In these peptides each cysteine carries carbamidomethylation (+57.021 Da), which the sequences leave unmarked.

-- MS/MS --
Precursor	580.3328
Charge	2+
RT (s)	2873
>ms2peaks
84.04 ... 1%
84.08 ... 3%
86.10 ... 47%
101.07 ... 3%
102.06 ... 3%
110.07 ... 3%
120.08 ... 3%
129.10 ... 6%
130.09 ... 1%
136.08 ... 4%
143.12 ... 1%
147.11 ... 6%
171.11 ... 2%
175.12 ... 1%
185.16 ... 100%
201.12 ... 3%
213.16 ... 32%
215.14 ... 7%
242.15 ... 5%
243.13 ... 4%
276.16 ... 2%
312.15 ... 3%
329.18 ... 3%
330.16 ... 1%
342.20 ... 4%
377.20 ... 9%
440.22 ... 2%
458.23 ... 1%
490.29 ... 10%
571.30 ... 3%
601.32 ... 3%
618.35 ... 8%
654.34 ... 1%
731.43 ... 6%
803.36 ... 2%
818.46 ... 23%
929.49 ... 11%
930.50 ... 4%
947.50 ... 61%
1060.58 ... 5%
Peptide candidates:
* VIESLQLTEK, 0.99
Mass error: +1.2 ppm | Protein: 1-Cys peroxiredoxin (100117827, A0A7M7H1T5) | Protein positions: 159-168 | Precursor neutral mass: 1158.651 Da
Peak annotations:
84.04,immonium E-H2O
84.08,immonium K-NH3
86.10,immonium L/I
101.07,immonium Q
102.06,immonium E
129.10,y1-H2O
130.09,y1-NH3
147.11,y1
185.16,a2
201.12,int SL
213.16,b2
215.14,int LT
242.15,int LQ
243.13,int IE
276.16,y2
312.15,int IES-H2O
329.18,int SLQ
330.16,int IES
342.20,b3
377.20,y3
490.29,y4
601.32,y5-NH3
618.35,y5
731.43,y6
818.46,y7
929.49,y8-H2O
947.50,y8
1060.58,y9

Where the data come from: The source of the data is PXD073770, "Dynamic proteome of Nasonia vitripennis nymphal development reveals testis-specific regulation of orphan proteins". Organism: Nasonia vitripennis. The sample was digested using trypsin. The instrument used was Q Exactive HF.